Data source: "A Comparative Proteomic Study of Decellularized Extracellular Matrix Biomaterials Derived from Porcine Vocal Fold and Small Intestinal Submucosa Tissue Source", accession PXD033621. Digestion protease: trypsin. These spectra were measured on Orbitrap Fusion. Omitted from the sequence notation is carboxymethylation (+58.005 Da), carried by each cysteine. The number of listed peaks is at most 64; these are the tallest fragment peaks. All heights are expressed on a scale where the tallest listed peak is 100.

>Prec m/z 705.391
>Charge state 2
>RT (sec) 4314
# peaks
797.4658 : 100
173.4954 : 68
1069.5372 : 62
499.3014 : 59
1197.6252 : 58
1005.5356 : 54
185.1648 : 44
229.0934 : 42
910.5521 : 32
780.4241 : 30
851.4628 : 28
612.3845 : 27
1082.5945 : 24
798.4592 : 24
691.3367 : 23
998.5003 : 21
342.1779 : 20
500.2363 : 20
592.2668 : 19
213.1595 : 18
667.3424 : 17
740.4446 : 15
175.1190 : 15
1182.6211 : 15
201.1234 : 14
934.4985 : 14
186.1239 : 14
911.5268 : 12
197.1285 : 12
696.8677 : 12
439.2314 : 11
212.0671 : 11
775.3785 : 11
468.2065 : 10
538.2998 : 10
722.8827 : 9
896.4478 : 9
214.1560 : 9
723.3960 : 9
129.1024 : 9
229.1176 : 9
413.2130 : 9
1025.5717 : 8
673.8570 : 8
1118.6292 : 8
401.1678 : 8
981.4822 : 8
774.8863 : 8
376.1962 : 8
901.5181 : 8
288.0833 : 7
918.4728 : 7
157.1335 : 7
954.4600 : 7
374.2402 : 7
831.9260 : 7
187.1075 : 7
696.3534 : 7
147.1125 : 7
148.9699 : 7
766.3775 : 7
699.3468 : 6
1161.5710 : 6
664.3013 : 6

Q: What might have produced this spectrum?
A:
* VLN(deam)GDLGQLPAGVR, probability 99%

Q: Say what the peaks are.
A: y1+ (175.1190); a2+ (185.1648); b2+ (213.1595); int N(deam)GD (288.0833); int LN(deam)GD (401.1678); y5+ (499.3014); b5+ (500.2363); y6+ (612.3845); y7+ (740.4446); y8+ (797.4658); y9+ (910.5521); y10+ (1025.5717); y11+ (1082.5945); y12+ (1197.6252)

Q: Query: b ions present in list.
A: b2 and b5.

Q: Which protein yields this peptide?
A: Phosphoenolpyruvate carboxykinase [GTP], mitochondrial (PCK2, A0A8D0XWI0), residues 65 to 78.